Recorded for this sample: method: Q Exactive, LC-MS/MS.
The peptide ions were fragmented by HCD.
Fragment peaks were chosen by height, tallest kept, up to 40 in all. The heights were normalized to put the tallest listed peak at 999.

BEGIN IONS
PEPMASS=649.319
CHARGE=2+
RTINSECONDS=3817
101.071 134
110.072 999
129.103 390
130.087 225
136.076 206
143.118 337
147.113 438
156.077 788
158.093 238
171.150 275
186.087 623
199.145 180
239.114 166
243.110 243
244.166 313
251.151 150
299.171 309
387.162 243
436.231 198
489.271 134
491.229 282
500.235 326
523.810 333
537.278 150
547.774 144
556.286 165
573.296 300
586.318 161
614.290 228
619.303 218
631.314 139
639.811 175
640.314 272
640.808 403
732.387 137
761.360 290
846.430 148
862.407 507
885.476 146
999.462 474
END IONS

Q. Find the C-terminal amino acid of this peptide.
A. H = histidine.

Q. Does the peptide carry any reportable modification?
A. No modification to report.

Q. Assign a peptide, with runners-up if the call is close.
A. {"NAIHTFVQSGSH": 0.99}

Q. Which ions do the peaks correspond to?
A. 101.071 = Imm-Q, 110.072 = Imm-H, 156.077 = y1, 158.093 = a2, 186.087 = b2, 239.114 = int HT, 243.110 = y2, 251.151 = int IH, 299.171 = b3, 387.162 = y4, 436.231 = b4, 491.229 = y9-H2O^2, 500.235 = y9^2, 537.278 = b5, 547.774 = y10-H2O^2, 614.290 = y6, 640.314 = precursor-H2O^2, 640.808 = precursor-NH3^2, 761.360 = y7, 862.407 = y8, 999.462 = y9

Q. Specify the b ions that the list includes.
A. b2, b3, b4 and b5.

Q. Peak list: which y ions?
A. y1, y2, y4, y6, y7, y8 and y9.